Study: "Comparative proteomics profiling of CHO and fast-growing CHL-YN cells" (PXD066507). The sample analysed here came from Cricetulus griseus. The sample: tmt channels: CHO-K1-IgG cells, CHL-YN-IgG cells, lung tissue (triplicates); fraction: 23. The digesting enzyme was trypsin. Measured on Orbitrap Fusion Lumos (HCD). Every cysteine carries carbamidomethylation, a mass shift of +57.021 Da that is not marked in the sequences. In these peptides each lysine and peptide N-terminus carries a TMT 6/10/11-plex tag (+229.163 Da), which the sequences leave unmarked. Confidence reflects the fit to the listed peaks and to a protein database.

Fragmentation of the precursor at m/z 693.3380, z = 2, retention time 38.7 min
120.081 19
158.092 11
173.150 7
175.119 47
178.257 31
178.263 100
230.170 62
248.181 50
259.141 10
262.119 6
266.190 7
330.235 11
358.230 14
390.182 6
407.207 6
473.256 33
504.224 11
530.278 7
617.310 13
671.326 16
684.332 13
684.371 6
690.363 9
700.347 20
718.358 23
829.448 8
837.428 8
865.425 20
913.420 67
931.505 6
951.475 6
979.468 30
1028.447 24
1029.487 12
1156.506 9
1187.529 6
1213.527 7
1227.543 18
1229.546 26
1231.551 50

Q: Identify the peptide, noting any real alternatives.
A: QDGSTFNMTR
How sure: very high, 99%
Other candidates: none in contention

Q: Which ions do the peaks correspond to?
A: [(120.081, "F immonium"), (158.092, "y1-NH3"), (175.119, "y1"), (230.170, "whole tag"), (259.141, "y2-NH3"), (262.119, "FN internal"), (330.235, "a1"), (358.230, "b1"), (390.182, "y3-NH3"), (407.207, "y3"), (473.256, "b2"), (504.224, "y4-NH3"), (530.278, "b3"), (617.310, "b4"), (684.332, "precursor-H2O(2+)"), (690.363, "a5"), (700.347, "b5-H2O"), (718.358, "b5"), (837.428, "a6"), (865.425, "b6"), (913.420, "y8"), (951.475, "a7"), (979.468, "b7"), (1028.447, "y9")]

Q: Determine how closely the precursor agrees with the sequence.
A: The error is +0.5 ppm, given a calculated m/z of 693.3377.

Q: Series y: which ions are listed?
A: y1, y3, y8 and y9.

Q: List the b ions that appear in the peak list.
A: b1, b2, b3, b4, b5, b6 and b7.

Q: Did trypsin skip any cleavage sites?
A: None were missed.